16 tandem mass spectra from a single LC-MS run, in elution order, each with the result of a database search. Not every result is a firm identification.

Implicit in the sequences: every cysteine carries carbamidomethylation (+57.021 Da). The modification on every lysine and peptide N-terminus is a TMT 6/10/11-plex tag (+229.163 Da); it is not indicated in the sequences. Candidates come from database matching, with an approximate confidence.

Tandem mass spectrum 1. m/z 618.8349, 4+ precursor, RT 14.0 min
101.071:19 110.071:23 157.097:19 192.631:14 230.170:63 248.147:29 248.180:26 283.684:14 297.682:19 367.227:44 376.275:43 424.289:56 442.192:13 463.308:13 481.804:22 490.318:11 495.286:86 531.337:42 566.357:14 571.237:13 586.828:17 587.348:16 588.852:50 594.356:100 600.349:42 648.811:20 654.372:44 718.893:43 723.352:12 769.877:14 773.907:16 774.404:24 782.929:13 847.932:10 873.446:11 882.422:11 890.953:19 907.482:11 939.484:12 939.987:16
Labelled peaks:
376.28 y1 +K
490.32 y2 +N
424.29 y3^2 +K
481.80 y4^2 +D
531.34 y5^2 +V
588.85 y6^2 +D
654.37 y7^2 +M
718.89 y8^2 +E
782.93 y9^2 +Q
890.95 y11^2 +SE
939.48 y12^2 +P
367.23 b1 +H
495.29 b2 +Q
248.15 b2^2
594.36 b3 +V
297.68 b3^2
907.48 b6 +PSE
774.40 y9-17^2
566.36 a3
442.19 PSEQ internal
571.24 PSEQE internal
101.07 imm Q
110.07 imm H
230.17 whole tag
939.99 y12^2 13C
Proposed peptide: HQVPSEQEMDVDKNK with an M+1 precursor - 99%
Elemental formula: C97[13C]12H178N25[15N]3O34S
Cleavages seen: 13 of 14
Taxon: Gallus gallus

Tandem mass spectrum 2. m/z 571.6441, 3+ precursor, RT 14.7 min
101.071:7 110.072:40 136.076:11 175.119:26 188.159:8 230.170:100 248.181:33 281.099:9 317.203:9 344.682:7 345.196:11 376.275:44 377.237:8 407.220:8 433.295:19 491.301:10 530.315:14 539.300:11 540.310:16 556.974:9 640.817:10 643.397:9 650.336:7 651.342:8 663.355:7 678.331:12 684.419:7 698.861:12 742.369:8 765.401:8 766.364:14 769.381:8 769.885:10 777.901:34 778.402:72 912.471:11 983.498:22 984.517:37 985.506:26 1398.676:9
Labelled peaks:
376.28 y1 +K
433.30 y2 +G
407.22 y5^2 +QTE(na)
663.36 y10^2
698.86 y11^2 +A
317.20 b1 +S
530.32 b4 +AAA
643.40 b5 +I
101.07 imm Q
230.17 whole tag
Proposed peptide: SAAAIQEQTEGK + a sodium ion in place of a proton (+21.982 Da) (site open) - 90%
Taxon: Gallus gallus

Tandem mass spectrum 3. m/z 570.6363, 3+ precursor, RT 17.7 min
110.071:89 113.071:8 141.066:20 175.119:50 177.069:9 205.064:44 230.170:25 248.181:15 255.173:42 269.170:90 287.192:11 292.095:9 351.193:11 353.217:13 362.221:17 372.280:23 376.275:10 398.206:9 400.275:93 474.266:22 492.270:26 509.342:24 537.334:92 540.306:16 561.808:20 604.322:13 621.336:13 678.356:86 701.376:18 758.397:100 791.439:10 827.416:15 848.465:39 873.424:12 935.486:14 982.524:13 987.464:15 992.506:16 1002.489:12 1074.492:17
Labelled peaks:
175.12 y1 +R
604.32 y5
701.38 y6 +P
351.19 y6^2
758.40 y7 +G
873.42 y8 +N(deam)
987.46 y9 +N
1074.49 y10 +S
287.19 b1 +G
400.28 b2 +L
537.33 b3 +H
269.17 b3^2
362.22 b5^2 +VS
353.22 b5-18^2
935.49 b7-17
992.51 b8-17
372.28 a2
509.34 a3
110.07 imm H
230.17 whole tag
Proposed peptide: GLHVSNN(deam)GPCLGVR - 99%
Elemental formula: C69[13C]4H121N22[15N]O22S
Cleavages seen: 10 of 13
Taxon: Gallus gallus

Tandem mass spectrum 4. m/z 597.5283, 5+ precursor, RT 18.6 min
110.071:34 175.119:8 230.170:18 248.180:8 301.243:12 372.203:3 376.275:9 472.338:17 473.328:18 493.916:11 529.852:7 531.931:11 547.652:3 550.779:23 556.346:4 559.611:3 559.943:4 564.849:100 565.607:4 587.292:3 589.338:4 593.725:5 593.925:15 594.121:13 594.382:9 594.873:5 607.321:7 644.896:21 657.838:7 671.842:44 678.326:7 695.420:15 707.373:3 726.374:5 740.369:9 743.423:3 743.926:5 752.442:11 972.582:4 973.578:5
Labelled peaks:
376.28 y1 +K
473.33 y2 +P
472.34 y4^2 +LK
529.85 y5^2 +D
644.90 y7^2 +TE
695.42 y8^2 +T
752.44 y9^2 +N
547.65 y10^3 +H
587.29 b4
372.20 b5^2 +R
550.78 b8^2 +IED
607.32 b9^2 +L
671.84 b10^2 +E
740.37 b11^2 +H
493.92 b11^3
531.93 b12^3 +N
743.93 y9-17^2
726.37 b5-17
593.73 parent-18^5
593.93 parent-17^5
110.07 imm H
230.17 whole tag
594.12 parent-17^5 13C
Proposed peptide: GEGNRIEDLEHNTTEDLKPK with an M+1 precursor - 99%
Elemental formula: C119[13C]12H215N32[15N]3O43
Cleavages seen: 12 of 19
Taxon: Gallus gallus

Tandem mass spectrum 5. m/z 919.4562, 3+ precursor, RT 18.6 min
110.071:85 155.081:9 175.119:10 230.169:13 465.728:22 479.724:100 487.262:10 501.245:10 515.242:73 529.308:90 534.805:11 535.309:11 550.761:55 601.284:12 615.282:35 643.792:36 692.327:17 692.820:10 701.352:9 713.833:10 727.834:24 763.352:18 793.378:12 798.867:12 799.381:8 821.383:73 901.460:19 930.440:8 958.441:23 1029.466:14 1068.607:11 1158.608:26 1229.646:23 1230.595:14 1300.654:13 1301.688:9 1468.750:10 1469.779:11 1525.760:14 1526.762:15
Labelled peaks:
175.12 y1 +R
529.31 y5
701.35 y7 +GD
1158.61 y12
1229.65 y13 +A
821.38 b6
958.44 b7 +H
479.72 b7^2
515.24 b8^2 +A
550.76 b9^2 +A
615.28 b10^2 +E
643.79 b11^2 +G
727.83 b13^2 +PA
763.35 b14^2 +A
798.87 b15^2 +A
501.25 b3-17
930.44 a7
155.08 GP internal
110.07 imm H
230.17 whole tag
Proposed peptide: SSNSSEHAAEGPAAAGTVSLGDGPLSR with an M+2 precursor - 99%
Elemental formula: C110[13C]4H185N34[15N]O44
Cleavages seen: 12 of 26

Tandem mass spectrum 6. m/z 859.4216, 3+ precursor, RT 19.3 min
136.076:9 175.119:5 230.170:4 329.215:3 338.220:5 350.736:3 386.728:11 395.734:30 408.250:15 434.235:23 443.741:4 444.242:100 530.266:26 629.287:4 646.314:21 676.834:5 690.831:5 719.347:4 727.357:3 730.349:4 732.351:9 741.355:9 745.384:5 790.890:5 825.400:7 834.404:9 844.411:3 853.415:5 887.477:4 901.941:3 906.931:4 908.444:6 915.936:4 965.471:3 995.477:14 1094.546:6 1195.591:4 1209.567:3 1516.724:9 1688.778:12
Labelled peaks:
175.12 y1 +R
434.24 y4 +TTG
646.31 y6 +PD
745.38 y7 +V
908.44 y8 +Y
995.48 y9 +S
1094.55 y10 +V
1195.59 y11 +T
730.35 y13^2 +TY
1516.72 y14 +G
1688.78 y16 +GD
329.22 b4^2
386.73 b5^2 +D
887.48 b6 +N(deam)
444.24 b6^2
530.27 b8^2 +GD
690.83 b11^2 +GTY
741.36 b12^2 +T
790.89 b13^2 +V
834.40 b14^2 +S
915.94 b15^2 +Y
965.47 b16^2 +V
629.29 y6-17
732.35 b12-18^2
825.40 b14-18^2
906.93 b15-18^2
853.42 parent-17^3
136.08 imm Y
230.17 whole tag
Proposed peptide: ASIRDN(deam)GDGTYTVSYVPDTTGR with an M+1 precursor - 90%
Elemental formula: C106[13C]4H172N29[15N]O41
Cleavages seen: 13 of 21
Taxon: Gallus gallus

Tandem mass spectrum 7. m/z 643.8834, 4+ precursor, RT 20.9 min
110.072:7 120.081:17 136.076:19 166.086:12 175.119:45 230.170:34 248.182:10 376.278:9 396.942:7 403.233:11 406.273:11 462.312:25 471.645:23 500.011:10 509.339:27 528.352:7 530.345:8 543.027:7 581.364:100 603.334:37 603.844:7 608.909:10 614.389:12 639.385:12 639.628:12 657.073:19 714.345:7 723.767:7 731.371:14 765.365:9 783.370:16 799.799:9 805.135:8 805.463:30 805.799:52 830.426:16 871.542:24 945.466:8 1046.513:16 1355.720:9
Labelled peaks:
175.12 y1 +R
403.23 y3 +LD
731.37 y6 +QAE
945.47 y8 +DV
1046.51 y9 +T
1355.72 y12 +PVL
608.91 b5^2
406.27 b5^3
471.65 b7^3 +PV
509.34 b8^3 +L
543.03 b9^3 +T
871.54 b10^2 +D
581.36 b10^3
614.39 b11^3 +V
657.07 b12^3 +Q
723.77 b14^3 +AE
799.80 b16^3 +LD
714.35 y6-17
639.39 parent-17^4
230.17 whole tag
Proposed peptide: KSGQKPVLTDVQAELDR with an M+1 precursor - 99%
Elemental formula: C104[13C]12H198N27[15N]3O34
Cleavages seen: 9 of 16
Taxon: Gallus gallus

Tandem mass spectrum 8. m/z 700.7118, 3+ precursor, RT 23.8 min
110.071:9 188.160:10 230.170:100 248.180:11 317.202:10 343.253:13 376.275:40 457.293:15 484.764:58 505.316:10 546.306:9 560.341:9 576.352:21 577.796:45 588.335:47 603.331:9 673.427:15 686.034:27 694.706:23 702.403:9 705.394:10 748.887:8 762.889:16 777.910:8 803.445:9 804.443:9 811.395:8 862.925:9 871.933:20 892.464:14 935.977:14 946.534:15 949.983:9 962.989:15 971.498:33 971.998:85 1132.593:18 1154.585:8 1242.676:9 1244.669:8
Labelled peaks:
376.28 y1 +K
505.32 y2 +E
576.35 y3 +A
705.39 y4 +E
946.53 y6 +LQ
777.91 y12^2
892.46 y14^2 +TQ
317.20 b1 +S
546.31 b3 +TQ
603.33 b4 +G
702.40 b5 +V
803.45 b6 +T
1154.59 b9 +LTD(na)
694.71 parent-18^3
230.17 whole tag
Proposed peptide: STQGVTLTDLQEAEK with a sodium ion in place of a proton (+21.982 Da); the site is not settled - 90%
Taxon: Gallus gallus

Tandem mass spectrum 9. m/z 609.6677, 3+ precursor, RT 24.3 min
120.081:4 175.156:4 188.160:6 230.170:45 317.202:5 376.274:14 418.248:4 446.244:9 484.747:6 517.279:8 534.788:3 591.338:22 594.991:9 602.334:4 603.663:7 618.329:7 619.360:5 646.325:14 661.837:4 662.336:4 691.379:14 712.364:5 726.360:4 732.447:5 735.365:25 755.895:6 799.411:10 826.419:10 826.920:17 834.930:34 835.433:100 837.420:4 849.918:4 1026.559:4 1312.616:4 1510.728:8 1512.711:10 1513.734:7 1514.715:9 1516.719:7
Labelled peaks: none made
Proposed peptide: no reliable match

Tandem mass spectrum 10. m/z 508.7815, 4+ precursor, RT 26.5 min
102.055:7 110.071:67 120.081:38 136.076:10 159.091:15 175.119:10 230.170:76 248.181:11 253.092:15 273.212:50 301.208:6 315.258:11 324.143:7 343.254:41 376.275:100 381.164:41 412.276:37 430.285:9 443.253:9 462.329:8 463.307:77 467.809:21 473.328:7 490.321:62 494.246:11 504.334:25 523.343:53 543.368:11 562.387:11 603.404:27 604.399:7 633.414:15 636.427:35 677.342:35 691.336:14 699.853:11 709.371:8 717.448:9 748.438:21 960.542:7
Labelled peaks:
376.28 y1 +K
463.31 y2 +S
633.41 y4 +AV
748.44 y5 +D
443.25 y6^2 +H
343.25 b1 +I
490.32 b2 +F
603.40 b3 +I
717.45 b4 +N
960.54 b6 +NE
699.85 b9^2 +WHD
691.34 b9-17^2
315.26 a1
462.33 a2
253.09 HD internal
324.14 WH internal
102.06 imm E
110.07 imm H
120.08 imm F
159.09 imm W
230.17 whole tag
Proposed peptide: IFINNEWHDAVSK with an M+1 precursor - 99%
Elemental formula: C88[13C]8H145N21[15N]2O25
Cleavages seen: 10 of 12
Taxon: Gallus gallus

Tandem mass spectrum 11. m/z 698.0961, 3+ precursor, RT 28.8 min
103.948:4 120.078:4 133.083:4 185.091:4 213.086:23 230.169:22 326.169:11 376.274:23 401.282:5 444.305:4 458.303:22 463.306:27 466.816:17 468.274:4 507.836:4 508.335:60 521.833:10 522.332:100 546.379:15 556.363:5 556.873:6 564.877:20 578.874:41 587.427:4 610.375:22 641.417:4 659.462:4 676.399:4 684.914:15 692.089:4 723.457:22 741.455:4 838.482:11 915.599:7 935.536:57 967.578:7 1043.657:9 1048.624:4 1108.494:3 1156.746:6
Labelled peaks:
376.27 y1 +K
463.31 y2 +S
610.38 y3 +F
723.46 y4 +L
838.48 y5 +D
935.54 y6 +P
468.27 y6^2
1048.62 y7 +L
587.43 b1 +K
401.28 b3^2 +LT
915.60 b4 +N
458.30 b4^2
1043.66 b5 +Q
522.33 b5^2
1156.75 b6 +L
578.87 b6^2
684.91 b8^2 +PD
741.46 b9^2 +L
676.40 b8-17^2
692.09 parent-17^3
185.09 PD-28 internal
213.09 PD internal
326.17 LPD internal
120.08 imm F
230.17 whole tag
Proposed peptide: KLTNQLPDLFSK with an M+1 precursor - 99%
Elemental formula: C88[13C]12H166N19[15N]3O25
Cleavages seen: 10 of 11
Taxon: Gallus gallus

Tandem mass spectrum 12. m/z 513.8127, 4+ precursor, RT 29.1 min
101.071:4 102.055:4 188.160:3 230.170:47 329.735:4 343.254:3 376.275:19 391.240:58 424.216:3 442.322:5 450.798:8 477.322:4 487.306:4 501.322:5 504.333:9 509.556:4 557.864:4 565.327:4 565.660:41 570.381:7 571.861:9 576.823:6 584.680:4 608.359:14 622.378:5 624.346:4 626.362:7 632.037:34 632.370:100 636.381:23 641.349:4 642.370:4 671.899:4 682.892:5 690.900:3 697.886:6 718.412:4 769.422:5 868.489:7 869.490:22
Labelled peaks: none made
Proposed peptide: none found

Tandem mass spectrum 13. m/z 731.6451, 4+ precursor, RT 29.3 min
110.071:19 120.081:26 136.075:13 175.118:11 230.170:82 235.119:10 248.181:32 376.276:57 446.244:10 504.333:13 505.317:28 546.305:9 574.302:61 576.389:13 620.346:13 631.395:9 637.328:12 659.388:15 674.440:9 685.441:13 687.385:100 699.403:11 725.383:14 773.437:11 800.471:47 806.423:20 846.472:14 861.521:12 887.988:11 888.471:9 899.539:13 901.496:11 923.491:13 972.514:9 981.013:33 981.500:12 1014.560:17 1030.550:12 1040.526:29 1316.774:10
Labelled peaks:
376.28 y1 +K
505.32 y2 +E
620.35 y3 +D
806.42 y4 +W
1040.53 y6 +PH
699.40 y7^2 +K
846.47 y9^2 +FF
446.24 b2 +TD
574.30 b4 +GA
687.39 b5 +L
800.47 b6 +I
899.54 b7 +V
1014.56 b8 +N(deam)
546.31 a4
659.39 a5
235.12 PH internal
110.07 imm H
120.08 imm F
230.17 whole tag
Proposed peptide: TDGALIVN(deam)AM(ox)FFKPHWDEK - 90%
Elemental formula: C127[13C]12H210N27[15N]3O36S
Cleavages seen: 13 of 18
Taxon: Gallus gallus

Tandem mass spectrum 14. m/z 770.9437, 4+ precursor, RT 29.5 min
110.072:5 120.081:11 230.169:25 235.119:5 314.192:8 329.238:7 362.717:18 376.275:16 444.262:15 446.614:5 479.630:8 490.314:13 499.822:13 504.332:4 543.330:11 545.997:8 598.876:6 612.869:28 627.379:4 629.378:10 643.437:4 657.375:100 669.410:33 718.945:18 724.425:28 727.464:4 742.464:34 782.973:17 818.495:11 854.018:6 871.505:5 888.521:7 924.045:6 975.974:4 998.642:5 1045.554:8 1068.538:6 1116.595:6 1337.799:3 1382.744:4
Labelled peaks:
376.28 y1 +K
490.31 y2 +N
627.38 y3 +H
314.19 y3^2
724.43 y4 +P
362.72 y4^2
871.51 y5 +F
1045.55 y7 +SS
1116.60 y8 +A
998.64 b5
499.82 b5^2
612.87 b7^2 +PE
1337.80 b8 +L
669.41 b8^2
718.95 b9^2 +V
782.97 b10^2 +Q
818.50 b11^2 +A
854.02 b12^2 +A
888.52 b13-18^2
924.05 b14-18^2
235.12 PH internal
110.07 imm H
120.08 imm F
230.17 whole tag
Proposed peptide: SKPLNPELVQAASAVASSFPHNK with an M+1 precursor - 99%
Elemental formula: C130[13C]12H230N33[15N]3O39
Cleavages seen: 14 of 22
Taxon: Gallus gallus

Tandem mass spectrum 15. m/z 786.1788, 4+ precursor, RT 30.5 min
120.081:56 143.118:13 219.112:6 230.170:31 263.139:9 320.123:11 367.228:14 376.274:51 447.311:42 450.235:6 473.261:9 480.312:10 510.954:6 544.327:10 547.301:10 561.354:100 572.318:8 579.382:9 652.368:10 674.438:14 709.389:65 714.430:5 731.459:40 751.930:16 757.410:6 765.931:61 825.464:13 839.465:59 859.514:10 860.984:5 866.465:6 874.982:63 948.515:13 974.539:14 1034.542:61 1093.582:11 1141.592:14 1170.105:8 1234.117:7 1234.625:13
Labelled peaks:
376.27 y1 +K
447.31 y2 +A
561.35 y3 +N
674.44 y4 +I
731.46 y5 +G
859.51 y7 +GA
974.54 y8 +D
367.23 b1 +H
480.31 b2 +L
579.38 b3 +V
1093.58 b8
547.30 b8^2
652.37 b10^2 +PL
709.39 b11^2 +N
473.26 b11^3
765.93 b12^2 +L
510.95 b12^3
839.47 b13^2 +F
874.98 b14^2 +A
948.52 b15^2 +F
1034.54 b17^2 +GD
1141.59 b19^2 +VD
1170.11 b20^2 +G
544.33 y3-17
714.43 y5-17
757.41 b12-17^2
866.47 b14-17^2
219.11 FA internal
320.12 FGD internal
120.08 imm F
230.17 whole tag
Proposed peptide: HLVGGERDPLNLFAFGDVDGAGINAK with an M+1 precursor - 99%
Elemental formula: C135[13C]8H224N36[15N]2O41
Cleavages seen: 19 of 25
Taxon: Gallus gallus

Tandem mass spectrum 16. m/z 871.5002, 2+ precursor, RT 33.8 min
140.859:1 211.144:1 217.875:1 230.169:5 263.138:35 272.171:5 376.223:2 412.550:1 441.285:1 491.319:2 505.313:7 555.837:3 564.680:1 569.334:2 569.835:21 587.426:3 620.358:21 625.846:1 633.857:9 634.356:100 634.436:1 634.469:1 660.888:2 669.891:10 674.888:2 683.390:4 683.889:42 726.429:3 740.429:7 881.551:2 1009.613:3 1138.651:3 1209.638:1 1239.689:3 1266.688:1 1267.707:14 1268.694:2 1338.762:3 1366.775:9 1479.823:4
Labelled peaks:
263.14 y2 +PF
376.22 y3 +L
587.43 b1 +K
881.55 b3 +FF
1009.61 b4 +Q
1138.65 b5 +E
569.84 b5^2
1267.71 b6 +E
634.36 b6^2
1366.78 b7 +V
683.89 b7^2
740.43 b8^2 +L
625.85 b6-17^2
674.89 b7-18^2
211.14 LP internal
230.17 whole tag
Proposed peptide: KFFQEEVLPF - 99%
Elemental formula: C80[13C]8H130N14[15N]2O20
Cleavages seen: 7 of 9

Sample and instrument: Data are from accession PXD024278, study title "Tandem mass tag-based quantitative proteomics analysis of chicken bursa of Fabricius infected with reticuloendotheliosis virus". The material is from Gallus gallus. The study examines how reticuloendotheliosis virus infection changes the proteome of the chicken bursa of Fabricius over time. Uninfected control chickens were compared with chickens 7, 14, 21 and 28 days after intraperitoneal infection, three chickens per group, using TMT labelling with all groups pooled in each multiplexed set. Experimental condition: strain: specific-pathogen-free chicken; material: bursa of Fabricius; fraction: 5. Proteins were subjected to digestion with trypsin. MS/MS on Q Exactive Plus, fragmentation by HCD.